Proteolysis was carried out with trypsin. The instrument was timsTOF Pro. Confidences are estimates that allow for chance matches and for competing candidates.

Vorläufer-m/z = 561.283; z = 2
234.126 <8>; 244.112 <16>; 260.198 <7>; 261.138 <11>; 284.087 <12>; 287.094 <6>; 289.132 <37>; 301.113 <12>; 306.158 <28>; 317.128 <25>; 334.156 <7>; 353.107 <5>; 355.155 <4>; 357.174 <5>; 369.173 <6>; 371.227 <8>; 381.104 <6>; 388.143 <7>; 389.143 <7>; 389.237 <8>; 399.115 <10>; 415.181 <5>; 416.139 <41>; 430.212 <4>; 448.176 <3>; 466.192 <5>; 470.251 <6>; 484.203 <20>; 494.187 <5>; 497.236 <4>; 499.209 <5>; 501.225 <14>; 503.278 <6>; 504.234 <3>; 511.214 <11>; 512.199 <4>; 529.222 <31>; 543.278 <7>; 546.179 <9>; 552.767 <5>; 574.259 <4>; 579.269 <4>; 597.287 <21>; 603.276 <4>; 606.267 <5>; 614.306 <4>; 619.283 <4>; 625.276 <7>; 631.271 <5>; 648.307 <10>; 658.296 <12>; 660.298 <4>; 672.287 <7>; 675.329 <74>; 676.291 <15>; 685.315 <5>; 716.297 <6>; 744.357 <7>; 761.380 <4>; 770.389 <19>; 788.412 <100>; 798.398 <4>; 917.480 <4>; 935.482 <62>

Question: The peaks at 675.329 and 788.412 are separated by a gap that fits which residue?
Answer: They sit 113.083 apart, and that matches leucine or isoleucine (L/I) (residue mass 113.084).

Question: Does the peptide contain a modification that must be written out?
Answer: No, there is none to report.

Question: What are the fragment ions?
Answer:
* 260.198 = y2+ +LK
* 389.237 = y3+ +E
* 503.278 = y4+ +N
* 675.329 = y6+ +DG
* 788.412 = y7+ +L
* 935.482 = y8+ +F
* 334.156 = b2+ +WF
* 619.283 = b5+ +LDG
* 371.227 = y3-H2O+
* 543.278 = y5-NH3+
* 658.296 = y6-NH3+
* 917.480 = y8-H2O+
* 716.297 = b6-NH3+
* 306.158 = a2+
* 552.767 = p-NH3++
* 301.113 = int. GNE
* 357.174 = int. NEL
* 416.139 = int. DGNE

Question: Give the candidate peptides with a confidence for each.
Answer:
#1 WFLDGNELK, probability 0.99

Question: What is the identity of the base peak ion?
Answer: mz=788.412; ion=y7+; description=the last 7 residues (LDGNELK), charge 1+

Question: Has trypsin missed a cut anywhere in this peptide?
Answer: No missed cleavages.

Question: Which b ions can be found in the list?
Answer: b2 and b5.

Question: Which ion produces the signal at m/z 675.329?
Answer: m/z 675.329 is assigned as y6+, that is, the last 6 residues (DGNELK), charge 1+.